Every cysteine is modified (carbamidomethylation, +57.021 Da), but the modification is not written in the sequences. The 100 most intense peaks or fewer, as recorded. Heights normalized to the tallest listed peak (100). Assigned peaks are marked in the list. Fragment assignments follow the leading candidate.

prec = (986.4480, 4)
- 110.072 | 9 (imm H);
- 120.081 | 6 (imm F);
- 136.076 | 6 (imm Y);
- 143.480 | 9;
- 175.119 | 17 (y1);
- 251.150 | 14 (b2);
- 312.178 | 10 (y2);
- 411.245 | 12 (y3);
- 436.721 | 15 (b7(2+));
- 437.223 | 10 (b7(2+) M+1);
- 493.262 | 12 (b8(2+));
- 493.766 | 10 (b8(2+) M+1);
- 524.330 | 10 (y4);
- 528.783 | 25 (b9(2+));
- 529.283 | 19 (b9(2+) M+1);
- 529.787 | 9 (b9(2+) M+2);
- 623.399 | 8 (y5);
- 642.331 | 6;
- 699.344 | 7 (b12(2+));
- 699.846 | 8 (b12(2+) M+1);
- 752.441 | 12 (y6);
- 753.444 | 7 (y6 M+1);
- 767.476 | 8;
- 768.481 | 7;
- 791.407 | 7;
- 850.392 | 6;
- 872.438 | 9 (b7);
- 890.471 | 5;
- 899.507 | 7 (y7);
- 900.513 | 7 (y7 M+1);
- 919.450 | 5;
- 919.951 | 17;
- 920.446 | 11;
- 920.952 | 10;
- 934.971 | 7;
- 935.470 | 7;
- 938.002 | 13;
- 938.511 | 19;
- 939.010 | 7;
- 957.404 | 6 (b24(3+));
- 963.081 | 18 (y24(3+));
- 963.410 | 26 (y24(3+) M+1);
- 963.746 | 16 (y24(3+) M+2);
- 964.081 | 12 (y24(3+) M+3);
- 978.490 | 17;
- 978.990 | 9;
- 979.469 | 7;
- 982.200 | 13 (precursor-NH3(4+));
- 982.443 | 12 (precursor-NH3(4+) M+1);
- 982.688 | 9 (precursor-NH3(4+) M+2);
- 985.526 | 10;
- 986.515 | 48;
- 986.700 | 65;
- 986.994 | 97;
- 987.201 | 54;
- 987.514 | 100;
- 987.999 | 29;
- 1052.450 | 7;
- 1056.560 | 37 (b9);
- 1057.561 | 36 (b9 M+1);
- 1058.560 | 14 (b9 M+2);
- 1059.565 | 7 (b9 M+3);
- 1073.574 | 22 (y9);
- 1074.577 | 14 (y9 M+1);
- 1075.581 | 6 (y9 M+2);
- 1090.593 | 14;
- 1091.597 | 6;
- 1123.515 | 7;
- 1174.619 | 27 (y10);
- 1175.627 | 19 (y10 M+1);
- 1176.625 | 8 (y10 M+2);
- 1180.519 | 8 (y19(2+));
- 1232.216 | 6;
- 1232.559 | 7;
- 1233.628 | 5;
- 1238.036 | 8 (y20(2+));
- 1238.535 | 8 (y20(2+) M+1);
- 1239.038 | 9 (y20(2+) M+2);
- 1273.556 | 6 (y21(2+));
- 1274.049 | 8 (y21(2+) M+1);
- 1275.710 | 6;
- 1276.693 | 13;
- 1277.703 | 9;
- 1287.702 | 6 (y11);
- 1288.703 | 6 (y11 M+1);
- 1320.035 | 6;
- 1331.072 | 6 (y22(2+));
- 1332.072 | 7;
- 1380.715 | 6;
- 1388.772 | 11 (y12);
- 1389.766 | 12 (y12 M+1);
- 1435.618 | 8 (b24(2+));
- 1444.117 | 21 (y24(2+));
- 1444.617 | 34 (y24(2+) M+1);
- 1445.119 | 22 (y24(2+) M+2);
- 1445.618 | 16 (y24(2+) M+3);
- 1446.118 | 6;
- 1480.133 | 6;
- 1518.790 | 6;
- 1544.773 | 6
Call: LHQNLHELAPEDADDCQ(+0.98)DCYETLTSSFEVIVHR
How sure: weak, 60%
Also possible: anything else (weak, 40%)

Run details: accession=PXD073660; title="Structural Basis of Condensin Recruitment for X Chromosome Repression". Taxon: Caenorhabditis elegans. Conditions of this sample: treatment: BS3 cross-linking; dose: 0.5 mM BS3; extract: in-gel trypsin digest of cross-linked bands. The digest was prepared with trypsin. Instrument used: Orbitrap Ascend.